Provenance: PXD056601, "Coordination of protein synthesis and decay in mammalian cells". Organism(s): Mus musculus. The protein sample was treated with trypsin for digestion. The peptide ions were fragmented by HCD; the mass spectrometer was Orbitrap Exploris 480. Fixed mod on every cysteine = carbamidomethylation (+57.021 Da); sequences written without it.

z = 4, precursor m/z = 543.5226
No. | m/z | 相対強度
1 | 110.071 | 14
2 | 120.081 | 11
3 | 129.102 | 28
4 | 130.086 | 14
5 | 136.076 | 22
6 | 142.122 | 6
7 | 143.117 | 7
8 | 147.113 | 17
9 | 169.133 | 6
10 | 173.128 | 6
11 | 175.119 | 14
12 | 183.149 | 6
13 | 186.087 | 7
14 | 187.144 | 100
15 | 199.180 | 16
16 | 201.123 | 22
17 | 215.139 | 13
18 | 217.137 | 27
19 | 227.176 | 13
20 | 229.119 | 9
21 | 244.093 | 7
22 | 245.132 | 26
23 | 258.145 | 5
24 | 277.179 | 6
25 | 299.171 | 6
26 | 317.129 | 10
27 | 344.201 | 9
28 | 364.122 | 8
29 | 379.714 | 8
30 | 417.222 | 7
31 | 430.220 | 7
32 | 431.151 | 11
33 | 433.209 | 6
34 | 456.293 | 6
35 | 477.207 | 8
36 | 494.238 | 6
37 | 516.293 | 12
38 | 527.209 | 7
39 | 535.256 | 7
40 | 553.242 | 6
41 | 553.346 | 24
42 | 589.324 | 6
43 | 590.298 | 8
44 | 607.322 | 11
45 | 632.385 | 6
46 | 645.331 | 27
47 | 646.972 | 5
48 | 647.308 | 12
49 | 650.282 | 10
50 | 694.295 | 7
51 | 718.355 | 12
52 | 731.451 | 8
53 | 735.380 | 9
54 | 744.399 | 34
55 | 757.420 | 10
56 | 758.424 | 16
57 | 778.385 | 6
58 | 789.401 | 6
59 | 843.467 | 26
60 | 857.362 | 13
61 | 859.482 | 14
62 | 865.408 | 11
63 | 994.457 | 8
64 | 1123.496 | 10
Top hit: TIQDHLLQVEESKDQMEK
Confidence in the match: 0.90
PTMs: none
Elemental formula: C91H151N25O34S
Calculated monoisotopic mass: 2170.0576 Da
Matched intensity: 37%
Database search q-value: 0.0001
Source protein: Nucleoprotein TPR (Tpr, F6ZDS4)
Precursor neutral mass: 2170.061 Da
Labelled peaks:
imm H	110.071
y1-H2O	129.102
y1-NH3	130.086
y1	147.113
a2	187.144
b2	215.139
y2-H2O	258.145
y5-NH3^2	317.129
y7^2	433.209
IQDH internal	494.238
y4	535.256
y9-H2O^2	553.242
b10^2	589.324
b11-NH3^2	645.331
y5	650.282
y6	778.385
y7	865.408
y8	994.457
y9	1123.496
Looks chimeric with: MLVVEVANGR [z=2] - y1 175.119, b2 245.132, b3 344.201, y4 417.222, y5 516.293, y7 744.399, y8 843.467